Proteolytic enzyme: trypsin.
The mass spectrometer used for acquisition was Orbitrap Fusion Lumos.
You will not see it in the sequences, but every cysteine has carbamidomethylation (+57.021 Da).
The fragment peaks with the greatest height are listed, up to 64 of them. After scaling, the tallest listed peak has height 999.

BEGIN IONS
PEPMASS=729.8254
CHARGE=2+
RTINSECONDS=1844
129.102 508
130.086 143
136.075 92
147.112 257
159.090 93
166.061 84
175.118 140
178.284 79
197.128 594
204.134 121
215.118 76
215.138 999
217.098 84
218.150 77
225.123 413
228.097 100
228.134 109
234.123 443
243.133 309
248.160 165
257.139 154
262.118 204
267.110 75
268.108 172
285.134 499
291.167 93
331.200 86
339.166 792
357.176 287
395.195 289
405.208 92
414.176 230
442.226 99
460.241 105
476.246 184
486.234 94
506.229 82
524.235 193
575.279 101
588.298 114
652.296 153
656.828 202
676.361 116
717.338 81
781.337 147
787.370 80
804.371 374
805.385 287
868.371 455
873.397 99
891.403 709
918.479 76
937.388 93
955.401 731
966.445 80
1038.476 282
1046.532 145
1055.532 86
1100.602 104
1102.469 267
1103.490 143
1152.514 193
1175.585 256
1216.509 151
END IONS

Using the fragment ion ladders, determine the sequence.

For the precursor at m/z 729.8254 in charge state 2+, the neutral mass is 1457.636 Da.

y-ion ladder, read starting at the C-terminus, from H2O plus a proton (19.018):
y1 147.112: +128.094 = K
y2 248.160: +101.048 = T
y3 395.195: +147.035 = M(+15.99)
y4 524.235: +129.040 = E
y5 652.296: +128.061 = Q
y6 781.337: +129.041 = E
y7 868.371: +87.034 = S
y8 955.401: +87.030 = S
y9 1102.469: +147.068 = F
y10 1216.509: +114.040 = N
Between the last y ion and the whole peptide (MH+): 242.13 = possibly E + L/I, or K + N

b ions, from the N-terminus, starting at a proton (1.007):
b2 243.133: +242.126 = possibly E + L/I, or K + N
b3 357.176: +114.043 = N

So far the sequence reads [242.126]NFSSEQEM[Oxidation]TK, with masses in place of the unread parts.

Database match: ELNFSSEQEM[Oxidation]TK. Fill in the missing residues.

Gap 242.126 -> EL (242.127)
Total: 1457.634 Da calculated, 1457.636 Da from the precursor.

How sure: 0.99
Peak identities: y1 = 147.112, y2 = 248.160, y3 = 395.195, y4 = 524.235, y5 = 652.296, y6 = 781.337, y7 = 868.371, y8 = 955.401, y9 = 1102.469, y10 = 1216.509, b2 = 243.133, b3 = 357.176, y1-18 = 129.102, y1-17 = 130.086, y4-64 = 460.241, y4-18 = 506.229, y5-64 = 588.298, y6-64 = 717.338, y7-64 = 804.371, y8-64 = 891.403, y8-18 = 937.388, y9-64 = 1038.476, y10-64 = 1152.514, b2-18 = 225.123, b3-18 = 339.166, b4-18 = 486.234, a2 = 215.138, int(LN) = 228.134, int(NF-28) = 234.123, int(NF) = 262.118